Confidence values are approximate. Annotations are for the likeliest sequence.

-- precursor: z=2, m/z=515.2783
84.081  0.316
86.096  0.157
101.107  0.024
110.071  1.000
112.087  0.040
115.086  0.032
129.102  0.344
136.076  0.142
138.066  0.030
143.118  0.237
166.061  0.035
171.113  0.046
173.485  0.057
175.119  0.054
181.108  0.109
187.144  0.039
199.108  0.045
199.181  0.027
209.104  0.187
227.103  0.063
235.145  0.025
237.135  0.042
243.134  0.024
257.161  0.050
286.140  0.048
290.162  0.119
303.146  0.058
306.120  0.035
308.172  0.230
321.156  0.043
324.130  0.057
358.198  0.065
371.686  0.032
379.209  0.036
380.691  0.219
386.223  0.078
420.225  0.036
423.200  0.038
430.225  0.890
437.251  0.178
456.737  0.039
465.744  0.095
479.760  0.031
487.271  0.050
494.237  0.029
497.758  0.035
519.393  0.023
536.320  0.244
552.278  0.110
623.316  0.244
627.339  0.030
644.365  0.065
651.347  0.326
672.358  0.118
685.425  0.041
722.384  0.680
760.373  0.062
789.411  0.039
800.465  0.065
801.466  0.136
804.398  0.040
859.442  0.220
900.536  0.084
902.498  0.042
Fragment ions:
437.251 → y3
536.320 → y4
651.347 → y5
722.384 → y6
859.442 → y7
430.225 → y7 2+
479.760 → y8 2+
171.113 → b2
308.172 → b3
379.209 → b4
494.237 → b5
456.737 → b8 2+
257.161 → y2-NH3
420.225 → y3-NH3
290.162 → b3-H2O
143.118 → a2
181.108 → int. HA-CO
209.104 → int. HA
237.135 → int. VH
286.140 → int. ADV
324.130 → int. HAD
423.200 → int. VHAD
110.071 → H immonium
112.087 → R-NH3 immonium
136.076 → Y immonium
Peptide candidates: {"AVHADVYRV": "99%"}
PTMs: none
Precursor mass error: +1.7 ppm
Backbone bonds with an ion: 7 of 8
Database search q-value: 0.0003
Protein: Condensin complex subunit 2 (NCAPH, Q15003)
Position in protein: 171-179
Observed mass: 1028.542 Da

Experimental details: Organism: Homo sapiens. Sample details: run type: fraction series; strain: SK-N-MC expressing HLA-A*02:01; material: cells; health: Ewing sarcoma; treatment: interferon gamma; dose: 100 IU/mL; time: 24 h; extract: HLA class I peptides (bb7.2 immunoprecipitation); fraction: 4. The peptides were not produced by a protease digestion step. Precursors were fragmented using HCD; instrument: Orbitrap Fusion.